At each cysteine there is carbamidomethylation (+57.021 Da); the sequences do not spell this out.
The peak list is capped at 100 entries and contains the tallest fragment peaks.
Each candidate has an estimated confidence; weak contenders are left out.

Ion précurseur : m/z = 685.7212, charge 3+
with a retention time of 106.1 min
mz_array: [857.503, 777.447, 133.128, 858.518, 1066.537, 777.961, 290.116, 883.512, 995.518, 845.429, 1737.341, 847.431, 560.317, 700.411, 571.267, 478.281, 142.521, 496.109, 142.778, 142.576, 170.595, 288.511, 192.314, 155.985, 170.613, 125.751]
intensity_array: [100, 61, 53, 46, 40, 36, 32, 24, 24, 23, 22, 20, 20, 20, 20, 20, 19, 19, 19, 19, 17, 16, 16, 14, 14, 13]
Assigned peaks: 857.503 is y7+; 777.447 is y13++; 883.512 is y15++; 290.116 is b3+; 1066.537 is b10+; 133.128 is y1-H2O+; 700.411 is y12-NH3++
Potential peptides:
#1 TGMVIHQVEAK[Label:2H(4)]PSVYFIK[Label:2H(4)] (90%)
Modified residues: a SILAC label on K11 and a SILAC label on K18
Formula: C95H143[2H]8N23O25S
Monoisotopic mass: 2054.1474 Da
Error: -2.8 ppm
Explained intensity: 45%
Backbone bonds with an ion: 4 of 17
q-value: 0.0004
Observed mass: 2054.142 Da
Residues whose order the peaks leave open: T1-M3, V4-I5, H6-A10, P12-K18

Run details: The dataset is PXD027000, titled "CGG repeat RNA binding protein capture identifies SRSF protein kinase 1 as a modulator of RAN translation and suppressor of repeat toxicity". The sample was prepared from Homo sapiens. Sample details: strain: HEK293T; material: cells; extract: FLAG pull-down of PP7-tagged RNA. Digestion protease: trypsin. Mass spectrometer: Orbitrap Fusion. Fragmentation method: HCD.